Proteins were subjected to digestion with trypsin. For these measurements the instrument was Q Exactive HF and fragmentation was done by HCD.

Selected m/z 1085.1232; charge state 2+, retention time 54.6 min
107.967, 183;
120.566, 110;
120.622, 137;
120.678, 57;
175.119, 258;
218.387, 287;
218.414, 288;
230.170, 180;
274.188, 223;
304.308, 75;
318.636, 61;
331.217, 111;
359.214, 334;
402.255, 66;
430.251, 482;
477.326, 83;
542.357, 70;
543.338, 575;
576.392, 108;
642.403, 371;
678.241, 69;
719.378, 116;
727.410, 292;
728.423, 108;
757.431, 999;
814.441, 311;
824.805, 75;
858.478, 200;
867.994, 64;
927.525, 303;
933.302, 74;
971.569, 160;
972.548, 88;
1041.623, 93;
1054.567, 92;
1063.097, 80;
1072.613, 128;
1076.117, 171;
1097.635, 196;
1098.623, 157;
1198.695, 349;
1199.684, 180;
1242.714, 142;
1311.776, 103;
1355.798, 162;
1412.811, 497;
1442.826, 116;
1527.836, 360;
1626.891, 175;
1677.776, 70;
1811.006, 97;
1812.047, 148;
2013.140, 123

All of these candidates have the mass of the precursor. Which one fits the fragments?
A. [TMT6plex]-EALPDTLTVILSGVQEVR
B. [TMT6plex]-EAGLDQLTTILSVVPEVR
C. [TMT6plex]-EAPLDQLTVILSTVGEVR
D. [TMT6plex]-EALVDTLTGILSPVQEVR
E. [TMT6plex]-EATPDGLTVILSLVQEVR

D, i.e. [TMT6plex]-EALVDTLTGILSPVQEVR. Matches among the b and y ions: 7 for A, 5 for B, 5 for C, 22 for D and 5 for E.

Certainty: 0.99
Fragment matches:
y1 175.119
intact tag 230.170
y2 274.188
a1 331.217
b1 359.214
a2 402.255
b2 430.251
b3 543.338
b4 642.403
y6 727.410
b5 757.431
y7 814.441
b6 858.478
y8 927.525
b7 971.569
b8 1072.613
p-H2O++ 1076.117
y10 1097.635
y11 1198.695
b10 1242.714
y12 1311.776
b11 1355.798
y13 1412.811
b12 1442.826
y14 1527.836
y15 1626.891